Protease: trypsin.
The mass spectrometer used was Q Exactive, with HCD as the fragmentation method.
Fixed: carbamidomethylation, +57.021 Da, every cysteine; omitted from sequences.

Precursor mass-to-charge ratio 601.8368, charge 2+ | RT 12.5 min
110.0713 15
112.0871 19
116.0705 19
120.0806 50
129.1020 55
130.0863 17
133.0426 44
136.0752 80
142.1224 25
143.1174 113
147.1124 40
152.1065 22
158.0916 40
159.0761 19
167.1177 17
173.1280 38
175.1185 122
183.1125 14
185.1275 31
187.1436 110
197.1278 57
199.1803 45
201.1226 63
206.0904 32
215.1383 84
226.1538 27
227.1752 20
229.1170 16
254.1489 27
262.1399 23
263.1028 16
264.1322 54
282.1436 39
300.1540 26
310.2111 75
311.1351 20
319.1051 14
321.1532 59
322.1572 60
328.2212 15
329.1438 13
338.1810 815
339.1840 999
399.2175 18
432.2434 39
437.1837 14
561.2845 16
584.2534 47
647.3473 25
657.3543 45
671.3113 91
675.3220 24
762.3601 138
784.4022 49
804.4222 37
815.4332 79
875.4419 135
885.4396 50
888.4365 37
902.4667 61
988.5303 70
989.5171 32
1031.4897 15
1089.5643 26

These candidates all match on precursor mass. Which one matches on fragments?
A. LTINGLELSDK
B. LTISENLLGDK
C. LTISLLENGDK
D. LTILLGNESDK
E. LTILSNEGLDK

Choice E, LTILSNEGLDK. Matching b and y ions: 7 for A, 8 for B, 8 for C, 8 for D and 11 for E.

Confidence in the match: 99%
Labelled peaks: {"y1": 147.11, "y2": 262.14, "y4": 432.24, "y5": 561.28, "y6": 675.32, "y7": 762.36, "y8": 875.44, "y9": 988.53, "y10": 1089.56, "b2": 215.14, "b3": 328.22, "y1-H2O": 129.10, "y1-NH3": 130.09, "b2-H2O": 197.13, "b3-H2O": 310.21, "a2": 187.14}